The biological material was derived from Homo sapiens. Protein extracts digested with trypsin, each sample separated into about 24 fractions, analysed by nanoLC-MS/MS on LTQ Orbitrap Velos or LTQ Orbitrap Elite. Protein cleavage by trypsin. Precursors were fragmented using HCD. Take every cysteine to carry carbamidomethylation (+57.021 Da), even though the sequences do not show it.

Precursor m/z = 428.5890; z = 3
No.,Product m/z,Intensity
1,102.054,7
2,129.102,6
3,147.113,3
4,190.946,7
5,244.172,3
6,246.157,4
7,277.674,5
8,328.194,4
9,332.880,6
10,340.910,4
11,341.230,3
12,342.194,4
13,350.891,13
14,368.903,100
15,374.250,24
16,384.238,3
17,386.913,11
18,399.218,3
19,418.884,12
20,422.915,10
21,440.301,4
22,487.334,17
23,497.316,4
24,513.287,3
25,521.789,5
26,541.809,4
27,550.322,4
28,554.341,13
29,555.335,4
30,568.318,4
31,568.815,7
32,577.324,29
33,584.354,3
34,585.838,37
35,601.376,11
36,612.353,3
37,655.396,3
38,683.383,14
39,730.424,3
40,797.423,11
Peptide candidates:
#1 LARVNENLARK	0.99
Molecular formula: C54H98N20O16; Intensity explained: 52%; Backbone bonds with an ion: 9 of 10; Organism: Homo sapiens; Observed mass: 1282.745 Da; Order taken from the database: A9-R10
Ions assigned: 102.054 imm(E), 129.102 y1-H2O+, 147.113 y1+, 244.172 y4++, 277.674 b5++, 341.230 b3+, 342.194 b6++, 374.250 y3+, 399.218 b7++, 422.915 p-NH3+++, 440.301 b4+, 487.334 y4+, 541.809 y9-NH3++, 550.322 y9++, 554.341 b5+, 577.324 y10-NH3++, 584.354 y5-NH3+, 585.838 y10++, 601.376 y5+, 683.383 b6+, 730.424 y6+, 797.423 b7+